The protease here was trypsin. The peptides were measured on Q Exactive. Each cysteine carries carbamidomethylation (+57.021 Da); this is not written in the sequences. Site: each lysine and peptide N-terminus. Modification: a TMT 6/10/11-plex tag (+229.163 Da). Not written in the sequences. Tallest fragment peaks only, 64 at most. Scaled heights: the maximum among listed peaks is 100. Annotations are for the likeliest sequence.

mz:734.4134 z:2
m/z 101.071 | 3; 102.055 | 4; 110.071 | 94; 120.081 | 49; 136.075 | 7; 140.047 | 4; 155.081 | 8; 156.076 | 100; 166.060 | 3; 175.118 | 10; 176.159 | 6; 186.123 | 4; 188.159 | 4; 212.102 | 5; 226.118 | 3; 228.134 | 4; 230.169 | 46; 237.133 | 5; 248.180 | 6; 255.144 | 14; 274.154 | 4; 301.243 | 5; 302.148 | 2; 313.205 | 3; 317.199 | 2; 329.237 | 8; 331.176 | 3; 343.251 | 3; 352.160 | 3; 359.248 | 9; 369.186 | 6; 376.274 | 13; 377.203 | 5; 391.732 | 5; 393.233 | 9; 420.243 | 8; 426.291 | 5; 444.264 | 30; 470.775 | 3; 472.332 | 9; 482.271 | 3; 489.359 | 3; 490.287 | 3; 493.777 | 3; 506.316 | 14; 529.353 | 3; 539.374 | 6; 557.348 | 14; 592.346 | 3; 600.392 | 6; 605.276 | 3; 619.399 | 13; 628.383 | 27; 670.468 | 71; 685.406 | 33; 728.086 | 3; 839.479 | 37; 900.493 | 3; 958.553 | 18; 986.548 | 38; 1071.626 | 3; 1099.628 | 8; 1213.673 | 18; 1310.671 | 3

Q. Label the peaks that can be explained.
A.
156.076 → y(1) +H
255.144 → y(2) +V
369.186 → y(3) +N
482.271 → y(4) +I
329.237 → b(1) +V
444.264 → b(2) +D
557.348 → b(3) +I
628.383 → b(4) +A
685.406 → b(5) +G
839.479 → b(7) +PG
986.548 → b(8) +F
1099.628 → b(9) +I
1213.673 → b(10) +N
237.133 → y(2)-H2O
352.160 → y(3)-NH3
301.243 → a(1)
529.353 → a(3)
600.392 → a(4)
958.553 → a(8)
155.081 → GP internal
212.102 → GPG internal
226.118 → AGP internal
228.134 → IN internal
302.148 → PGF internal
110.071 → immonium H
120.081 → immonium F
230.169 → tag ion

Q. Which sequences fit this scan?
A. VDIAGPGFINVH
Est. probability: 99%
Lower-ranked matches: n/a

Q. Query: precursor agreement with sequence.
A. The m/z should be 734.4115 in theory, so the error is +2.6 ppm.